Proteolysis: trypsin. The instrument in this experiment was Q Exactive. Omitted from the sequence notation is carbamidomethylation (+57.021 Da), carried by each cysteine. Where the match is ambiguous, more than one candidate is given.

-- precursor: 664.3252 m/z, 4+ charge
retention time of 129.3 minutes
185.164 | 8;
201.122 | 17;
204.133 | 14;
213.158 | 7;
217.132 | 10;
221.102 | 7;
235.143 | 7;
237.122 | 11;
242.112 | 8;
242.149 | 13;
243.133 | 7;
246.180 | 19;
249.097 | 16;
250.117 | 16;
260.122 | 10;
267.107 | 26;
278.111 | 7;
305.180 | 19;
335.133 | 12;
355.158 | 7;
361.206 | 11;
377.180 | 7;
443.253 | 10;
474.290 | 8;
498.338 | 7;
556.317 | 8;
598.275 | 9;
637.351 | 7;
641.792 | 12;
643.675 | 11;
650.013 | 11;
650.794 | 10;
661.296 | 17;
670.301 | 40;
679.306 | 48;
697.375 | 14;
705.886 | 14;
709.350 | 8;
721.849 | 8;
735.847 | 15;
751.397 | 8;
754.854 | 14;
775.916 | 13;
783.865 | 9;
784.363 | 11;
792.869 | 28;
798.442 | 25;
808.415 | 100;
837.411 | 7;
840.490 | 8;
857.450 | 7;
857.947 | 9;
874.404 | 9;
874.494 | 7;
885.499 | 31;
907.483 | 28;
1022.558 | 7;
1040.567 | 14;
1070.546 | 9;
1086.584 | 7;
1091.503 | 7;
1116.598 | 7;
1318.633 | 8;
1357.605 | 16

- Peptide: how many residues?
  Residue count: 24.

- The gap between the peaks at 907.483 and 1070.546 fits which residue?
  Delta = 163.063; match: tyrosine (Y) (residue mass 163.063).

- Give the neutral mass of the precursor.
  2653.272 Da, i.e. (m/z − 1.00728) × 4.

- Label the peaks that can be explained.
  * 246.18 = y2
* 249.10 = b2-H2O
* 250.12 = internal NY-CO
* 267.11 = b2
* 278.11 = internal NY
* 335.13 = internal GNY
* 361.21 = y3
* 377.18 = internal NYV
* 474.29 = y4
* 598.28 = b11-H2O 2+
* 637.35 = y5
* 641.79 = b12-H2O 2+
* 650.79 = b12 2+
* 670.30 = b13-H2O 2+
* 679.31 = b13 2+
* 735.85 = b14 2+
* 751.40 = y6
* 783.87 = b15-H2O 2+
* 784.36 = b15-NH3 2+
* 792.87 = b15 2+
* 808.42 = y7
* 874.40 = b16 2+
* 907.48 = y8
* 1070.55 = y9
* 1357.61 = b13

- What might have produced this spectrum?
  EHGFVREEATGSGINYVGNYLDVK
Estimated probability: 99%

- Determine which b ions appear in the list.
  b2, b12, b13, b14, b15 and b16.

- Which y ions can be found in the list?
  y2, y3, y4, y5, y6, y7, y8 and y9.

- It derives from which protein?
  DELTA-sagatoxin-Srs1a-like (apnl, A0A671XUX8), residues 135 to 158.